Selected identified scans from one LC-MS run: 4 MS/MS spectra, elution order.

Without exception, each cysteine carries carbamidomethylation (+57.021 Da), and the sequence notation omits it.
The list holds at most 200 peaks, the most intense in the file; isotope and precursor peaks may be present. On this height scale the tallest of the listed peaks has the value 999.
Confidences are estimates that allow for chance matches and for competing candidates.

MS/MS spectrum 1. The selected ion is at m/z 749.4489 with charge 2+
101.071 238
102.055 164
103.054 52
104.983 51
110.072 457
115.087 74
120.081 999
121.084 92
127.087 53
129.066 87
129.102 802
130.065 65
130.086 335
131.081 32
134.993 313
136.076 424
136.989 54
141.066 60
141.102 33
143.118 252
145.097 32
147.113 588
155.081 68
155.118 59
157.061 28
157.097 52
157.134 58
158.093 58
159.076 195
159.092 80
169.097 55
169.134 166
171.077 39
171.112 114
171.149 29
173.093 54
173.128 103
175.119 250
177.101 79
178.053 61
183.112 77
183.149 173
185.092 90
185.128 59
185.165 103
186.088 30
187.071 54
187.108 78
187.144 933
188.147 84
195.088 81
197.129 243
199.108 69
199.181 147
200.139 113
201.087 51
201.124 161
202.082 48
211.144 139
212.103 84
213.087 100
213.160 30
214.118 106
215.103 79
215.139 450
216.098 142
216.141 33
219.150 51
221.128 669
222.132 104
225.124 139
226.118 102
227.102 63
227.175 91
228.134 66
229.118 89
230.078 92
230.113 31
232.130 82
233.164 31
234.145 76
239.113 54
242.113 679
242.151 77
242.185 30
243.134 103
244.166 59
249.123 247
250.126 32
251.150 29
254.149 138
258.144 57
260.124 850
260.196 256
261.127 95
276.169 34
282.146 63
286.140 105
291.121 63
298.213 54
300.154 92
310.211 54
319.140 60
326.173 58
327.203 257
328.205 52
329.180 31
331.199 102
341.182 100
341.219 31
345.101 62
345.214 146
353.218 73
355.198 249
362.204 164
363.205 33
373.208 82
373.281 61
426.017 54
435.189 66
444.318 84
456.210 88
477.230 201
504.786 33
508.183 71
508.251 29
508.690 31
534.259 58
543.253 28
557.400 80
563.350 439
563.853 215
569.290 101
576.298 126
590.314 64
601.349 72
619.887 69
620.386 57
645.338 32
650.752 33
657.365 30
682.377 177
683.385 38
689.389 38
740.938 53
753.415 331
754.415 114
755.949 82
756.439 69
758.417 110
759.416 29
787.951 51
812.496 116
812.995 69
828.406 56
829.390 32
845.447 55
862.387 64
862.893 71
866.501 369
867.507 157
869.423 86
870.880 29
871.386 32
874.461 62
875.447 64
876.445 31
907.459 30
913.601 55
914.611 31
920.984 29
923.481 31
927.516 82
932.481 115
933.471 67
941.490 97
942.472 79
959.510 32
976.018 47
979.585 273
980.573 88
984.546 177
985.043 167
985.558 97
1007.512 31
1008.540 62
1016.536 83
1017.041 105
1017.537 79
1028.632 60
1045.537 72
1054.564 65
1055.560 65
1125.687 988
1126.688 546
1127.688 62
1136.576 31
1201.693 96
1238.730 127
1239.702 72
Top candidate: TGTIPDKDILALIK [99%]
Modified residues: none | Mass error: +1.2 ppm
Peaks accounted for:
147.113	y1 +K
260.196	y2 +I
373.281	y3 +L
444.318	y4 +A
557.400	y5 +L
913.601	y8 +KDI
1028.632	y9 +D
1125.687	y10 +P
563.350	y10++
619.887	y11++ +I
159.076	b2 +TG
260.124	b3 +T
373.208	b4 +I
828.406	b8
941.490	b9 +I
129.102	y1-H2O
130.086	y1-NH3
242.185	y2-H2O
141.066	b2-H2O
242.113	b3-H2O
355.198	b4-H2O
923.481	b9-H2O
131.081	a2
232.130	a3
345.214	a4
740.938	precursor-NH3++
298.213	int. ILA
326.173	int. IPD
341.182	int. PDK
456.210	int. PDKD
569.290	int. PDKDI
682.377	int. PDKDIL
261.127	b3 isotope
563.853	y10++ isotope
620.386	y11++ isotope
683.385	int. PDKDIL isotope
914.611	y8 isotope
1126.688	y10 isotope
1127.688	y10 2nd isotope

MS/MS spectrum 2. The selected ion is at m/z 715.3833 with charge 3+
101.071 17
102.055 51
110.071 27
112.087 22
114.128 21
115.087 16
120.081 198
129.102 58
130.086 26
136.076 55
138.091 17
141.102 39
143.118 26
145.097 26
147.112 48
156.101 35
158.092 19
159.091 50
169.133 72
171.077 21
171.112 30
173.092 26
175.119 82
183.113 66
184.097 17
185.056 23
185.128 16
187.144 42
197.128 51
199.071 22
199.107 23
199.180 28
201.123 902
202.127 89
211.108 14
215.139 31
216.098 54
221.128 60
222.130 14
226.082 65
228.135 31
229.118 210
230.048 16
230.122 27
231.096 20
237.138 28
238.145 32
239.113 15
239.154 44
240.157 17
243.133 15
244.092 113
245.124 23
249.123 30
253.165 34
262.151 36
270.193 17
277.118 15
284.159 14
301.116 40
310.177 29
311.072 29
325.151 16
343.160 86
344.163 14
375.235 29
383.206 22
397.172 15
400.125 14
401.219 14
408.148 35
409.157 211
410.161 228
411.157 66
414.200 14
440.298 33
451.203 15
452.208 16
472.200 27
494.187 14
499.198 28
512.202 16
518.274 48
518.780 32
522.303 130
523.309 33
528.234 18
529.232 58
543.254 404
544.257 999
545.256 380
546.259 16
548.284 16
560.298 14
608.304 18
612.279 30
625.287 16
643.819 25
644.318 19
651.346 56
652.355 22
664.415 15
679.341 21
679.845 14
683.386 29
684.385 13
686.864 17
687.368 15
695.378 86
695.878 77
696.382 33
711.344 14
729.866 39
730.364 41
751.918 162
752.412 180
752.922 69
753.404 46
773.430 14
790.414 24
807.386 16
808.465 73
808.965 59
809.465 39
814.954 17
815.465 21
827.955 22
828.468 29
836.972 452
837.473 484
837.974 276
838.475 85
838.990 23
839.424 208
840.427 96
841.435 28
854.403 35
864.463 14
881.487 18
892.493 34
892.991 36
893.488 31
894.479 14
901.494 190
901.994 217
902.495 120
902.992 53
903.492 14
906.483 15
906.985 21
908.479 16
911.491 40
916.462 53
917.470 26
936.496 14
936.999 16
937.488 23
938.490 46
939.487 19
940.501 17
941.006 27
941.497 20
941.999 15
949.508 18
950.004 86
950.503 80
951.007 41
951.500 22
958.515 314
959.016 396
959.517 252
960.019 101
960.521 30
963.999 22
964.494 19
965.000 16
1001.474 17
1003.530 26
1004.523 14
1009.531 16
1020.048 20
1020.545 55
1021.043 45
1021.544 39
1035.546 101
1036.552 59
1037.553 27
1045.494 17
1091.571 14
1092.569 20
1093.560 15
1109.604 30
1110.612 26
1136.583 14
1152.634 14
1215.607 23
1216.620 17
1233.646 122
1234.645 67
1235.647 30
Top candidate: DLNEGLLRPTPVSTEFLSR [99%]
Modified residues: none | Mass error: +0.3 ppm
Peaks accounted for:
175.119	y1 +R
262.151	y2 +S
375.235	y3 +L
522.303	y4 +F
651.346	y5 +E
839.424	y7 +ST
938.490	y8 +V
1035.546	y9 +P
518.274	y9++
1136.583	y10 +T
1233.646	y11 +P
695.378	y12++ +R
751.918	y13++ +L
808.465	y14++ +L
836.972	y15++ +G
901.494	y16++ +E
958.515	y17++ +N
229.118	b2 +DL
343.160	b3 +N
472.200	b4 +E
911.491	b8
1109.604	b10 +PT
158.092	y1-NH3
245.124	y2-NH3
686.864	y12-NH3++
892.493	y16-H2O++
949.508	y17-H2O++
950.004	y17-NH3++
211.108	b2-H2O
325.151	b3-H2O
512.202	b5-NH3
625.287	b6-NH3
1092.569	b10-NH3
201.123	a2
143.118	int. GL-CO
169.133	int. PV-CO
171.112	int. GL
197.128	int. PV
199.107	int. PT
216.098	int. NE-CO
226.082	int. NE-H2O
228.135	int. LN
231.096	int. TE
244.092	int. NE
249.123	int. EF-CO
270.193	int. LR
277.118	int. EF
284.159	int. PVS
301.116	int. NEG
414.200	int. LNEG
440.298	int. GLLR
102.055	imm. E
112.087	imm. R-NH3
120.081	imm. F
202.127	a2 isotope
230.122	b2 isotope
344.163	b3 isotope
518.780	y9++ isotope
523.309	y4 isotope
652.355	y5 isotope
687.368	y12-NH3++ isotope
695.878	y12++ isotope
696.382	y12++ 2nd isotope
808.965	y14++ isotope
809.465	y14++ 2nd isotope
837.473	y15++ isotope
837.974	y15++ 2nd isotope
838.475	y15++ 3rd isotope
840.427	y7 isotope
841.435	y7 2nd isotope
892.991	y16-H2O++ isotope
893.488	y16-H2O++ 2nd isotope
901.994	y16++ isotope
902.495	y16++ 2nd isotope
902.992	y16++ 3rd isotope
939.487	y8 isotope
950.503	y17-NH3++ isotope
951.007	y17-NH3++ 2nd isotope
951.500	y17-NH3++ 3rd isotope
959.016	y17++ isotope
959.517	y17++ 2nd isotope
960.019	y17++ 3rd isotope
1036.552	y9 isotope
1037.553	y9 2nd isotope
1110.612	b10 isotope
1234.645	y11 isotope
1235.647	y11 2nd isotope

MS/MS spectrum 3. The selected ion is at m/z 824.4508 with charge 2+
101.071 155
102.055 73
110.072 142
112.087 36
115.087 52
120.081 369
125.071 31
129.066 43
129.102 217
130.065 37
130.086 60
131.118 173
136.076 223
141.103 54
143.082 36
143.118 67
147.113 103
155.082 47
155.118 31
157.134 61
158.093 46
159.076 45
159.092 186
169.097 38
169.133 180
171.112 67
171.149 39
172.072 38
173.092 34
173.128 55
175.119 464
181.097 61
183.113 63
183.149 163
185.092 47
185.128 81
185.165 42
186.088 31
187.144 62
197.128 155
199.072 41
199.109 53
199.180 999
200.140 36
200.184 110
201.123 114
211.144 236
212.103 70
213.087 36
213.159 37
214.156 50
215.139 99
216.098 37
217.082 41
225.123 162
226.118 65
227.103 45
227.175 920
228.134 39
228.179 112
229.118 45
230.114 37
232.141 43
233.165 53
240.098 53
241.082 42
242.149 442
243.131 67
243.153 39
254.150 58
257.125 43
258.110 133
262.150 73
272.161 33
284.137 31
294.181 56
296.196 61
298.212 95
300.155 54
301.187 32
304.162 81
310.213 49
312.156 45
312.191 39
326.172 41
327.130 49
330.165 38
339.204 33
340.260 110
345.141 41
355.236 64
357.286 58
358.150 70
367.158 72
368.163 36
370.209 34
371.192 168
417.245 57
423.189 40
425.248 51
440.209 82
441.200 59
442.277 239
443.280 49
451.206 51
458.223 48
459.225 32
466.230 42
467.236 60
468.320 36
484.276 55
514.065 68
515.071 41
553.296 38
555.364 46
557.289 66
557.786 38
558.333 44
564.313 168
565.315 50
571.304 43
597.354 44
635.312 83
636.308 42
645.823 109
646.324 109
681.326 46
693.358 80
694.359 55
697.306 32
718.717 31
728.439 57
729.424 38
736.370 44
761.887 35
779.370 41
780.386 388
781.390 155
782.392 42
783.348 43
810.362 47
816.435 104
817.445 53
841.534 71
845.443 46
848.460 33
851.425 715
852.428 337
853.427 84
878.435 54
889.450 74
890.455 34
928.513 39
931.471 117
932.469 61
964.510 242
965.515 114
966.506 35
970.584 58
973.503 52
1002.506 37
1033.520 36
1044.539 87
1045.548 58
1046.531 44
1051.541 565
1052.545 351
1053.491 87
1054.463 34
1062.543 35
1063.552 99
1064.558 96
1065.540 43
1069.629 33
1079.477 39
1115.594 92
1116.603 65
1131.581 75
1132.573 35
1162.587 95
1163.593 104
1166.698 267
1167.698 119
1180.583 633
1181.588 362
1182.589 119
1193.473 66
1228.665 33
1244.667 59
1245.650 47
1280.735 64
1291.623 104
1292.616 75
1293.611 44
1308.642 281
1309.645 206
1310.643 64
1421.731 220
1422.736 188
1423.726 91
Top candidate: LILQESIASEFLER [99%]
Modified residues: none | Mass error: -0.5 ppm
Peaks accounted for:
175.119	y1 +R
304.162	y2 +E
417.245	y3 +L
564.313	y4 +F
693.358	y5 +E
780.386	y6 +S
851.425	y7 +A
964.510	y8 +I
1051.541	y9 +S
1180.583	y10 +E
1308.642	y11 +Q
1421.731	y12 +L
227.175	b2 +LI
340.260	b3 +L
468.320	b4 +Q
597.354	b5 +E
158.093	y1-NH3
1291.623	y11-NH3
645.823	y11-H2O++
199.180	a2
157.134	int. IA-CO
159.076	int. AS
173.128	int. SI-CO
183.113	int. SI-H2O
185.128	int. IA
199.072	int. ES-H2O
201.123	int. SI
214.156	int. LQ-CO
217.082	int. ES
230.114	int. QE-CO
240.098	int. QE-H2O
242.149	int. LQ
254.150	int. SIA-H2O
258.110	int. QE
272.161	int. SIA
312.156	int. ESI-H2O
327.130	int. QES-H2O
330.165	int. ESI
345.141	int. QES
355.236	int. ILQ
371.192	int. LQE
458.223	int. LQES
484.276	int. ILQE
101.071	imm. Q
102.055	imm. E
112.087	imm. R-NH3
120.081	imm. F
200.184	a2 isotope
228.179	b2 isotope
243.153	int. LQ isotope
565.315	y4 isotope
646.324	y11-H2O++ isotope
694.359	y5 isotope
781.390	y6 isotope
782.392	y6 2nd isotope
852.428	y7 isotope
853.427	y7 2nd isotope
965.515	y8 isotope
1052.545	y9 isotope
1181.588	y10 isotope
1182.589	y10 2nd isotope
1292.616	y11-NH3 isotope
1293.611	y11-NH3 2nd isotope
1309.645	y11 isotope
1310.643	y11 2nd isotope
1422.736	y12 isotope

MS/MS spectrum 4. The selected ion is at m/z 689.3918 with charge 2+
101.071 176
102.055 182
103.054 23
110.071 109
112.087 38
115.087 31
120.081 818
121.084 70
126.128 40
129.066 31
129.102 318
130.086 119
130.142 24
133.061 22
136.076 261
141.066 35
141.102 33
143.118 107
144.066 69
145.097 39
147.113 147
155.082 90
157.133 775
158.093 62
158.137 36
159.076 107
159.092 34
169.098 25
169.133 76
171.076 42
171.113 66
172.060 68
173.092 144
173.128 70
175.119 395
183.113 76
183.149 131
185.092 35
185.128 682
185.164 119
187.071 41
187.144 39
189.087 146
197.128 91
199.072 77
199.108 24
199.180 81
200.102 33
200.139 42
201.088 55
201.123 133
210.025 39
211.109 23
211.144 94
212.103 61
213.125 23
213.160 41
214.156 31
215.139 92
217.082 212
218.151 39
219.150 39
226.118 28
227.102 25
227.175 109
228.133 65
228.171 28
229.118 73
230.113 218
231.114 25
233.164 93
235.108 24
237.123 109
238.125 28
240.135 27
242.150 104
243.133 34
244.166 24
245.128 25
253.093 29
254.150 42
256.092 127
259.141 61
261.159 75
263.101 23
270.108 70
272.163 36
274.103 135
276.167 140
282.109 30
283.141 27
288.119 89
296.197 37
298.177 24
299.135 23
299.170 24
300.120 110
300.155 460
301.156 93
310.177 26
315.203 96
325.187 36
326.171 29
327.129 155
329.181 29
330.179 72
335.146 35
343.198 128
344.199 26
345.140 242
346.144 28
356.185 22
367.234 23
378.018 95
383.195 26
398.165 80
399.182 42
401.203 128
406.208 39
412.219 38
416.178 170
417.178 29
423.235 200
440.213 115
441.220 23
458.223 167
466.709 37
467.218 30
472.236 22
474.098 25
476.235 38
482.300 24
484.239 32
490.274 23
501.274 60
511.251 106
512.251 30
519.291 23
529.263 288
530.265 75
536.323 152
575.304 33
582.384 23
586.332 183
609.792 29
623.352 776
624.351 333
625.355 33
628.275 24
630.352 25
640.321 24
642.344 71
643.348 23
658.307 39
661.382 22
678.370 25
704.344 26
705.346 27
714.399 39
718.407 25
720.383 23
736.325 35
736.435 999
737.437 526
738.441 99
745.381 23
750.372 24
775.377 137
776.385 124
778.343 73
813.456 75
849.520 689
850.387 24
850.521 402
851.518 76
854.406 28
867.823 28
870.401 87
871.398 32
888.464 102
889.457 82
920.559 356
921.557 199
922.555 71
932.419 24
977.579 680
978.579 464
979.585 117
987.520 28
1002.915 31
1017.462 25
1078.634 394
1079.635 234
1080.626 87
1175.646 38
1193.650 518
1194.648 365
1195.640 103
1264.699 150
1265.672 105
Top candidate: LADTGAIISLFTR [99%]
Modified residues: none | Mass error: +1.9 ppm
Peaks accounted for:
175.119	y1 +R
276.167	y2 +T
423.235	y3 +F
536.323	y4 +L
623.352	y5 +S
736.435	y6 +I
849.520	y7 +I
920.559	y8 +A
977.579	y9 +G
1078.634	y10 +T
1193.650	y11 +D
1264.699	y12 +A
185.128	b2 +LA
300.155	b3 +D
401.203	b4 +T
458.223	b5 +G
529.263	b6 +A
642.344	b7 +I
158.093	y1-NH3
259.141	y2-NH3
406.208	y3-NH3
519.291	y4-NH3
1175.646	y11-H2O
383.195	b4-H2O
440.213	b5-H2O
511.251	b6-H2O
157.133	a2
272.163	a3
101.071	int. GA-CO
129.066	int. GA
141.066	int. TG-H2O
159.076	int. TG
173.128	int. IS-CO
183.113	int. IS-H2O
187.071	int. AD
189.087	int. DT-CO
199.072	int. DT-H2O
199.180	int. II-CO
201.123	int. IS
212.103	int. TGA-H2O
217.082	int. DT
227.175	int. II
230.113	int. TGA
233.164	int. LF-CO
242.150	int. GAI
256.092	int. DTG-H2O
261.159	int. LF
270.108	int. ADT-H2O
274.103	int. DTG
288.119	int. ADT
343.198	int. TGAI
345.140	int. ADTG
112.087	imm. R-NH3
120.081	imm. F
121.084	imm. F isotope
158.137	a2 isotope
231.114	int. TGA isotope
301.156	b3 isotope
344.199	int. TGAI isotope
346.144	int. ADTG isotope
441.220	b5-H2O isotope
512.251	b6-H2O isotope
530.265	b6 isotope
624.351	y5 isotope
625.355	y5 2nd isotope
643.348	b7 isotope
737.437	y6 isotope
738.441	y6 2nd isotope
850.521	y7 isotope
851.518	y7 2nd isotope
921.557	y8 isotope
922.555	y8 2nd isotope
978.579	y9 isotope
979.585	y9 2nd isotope
1079.635	y10 isotope
1194.648	y11 isotope

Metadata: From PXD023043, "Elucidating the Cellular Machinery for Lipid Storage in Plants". The sample was obtained from Nicotiana benthamiana. Experimental condition: material: leaf GFP affinity capture eluate; extract: GFP-Trap pull-down, in-gel trypsin digest. Proteolysis was carried out with trypsin. The mass spectrometer used for acquisition was Q Exactive.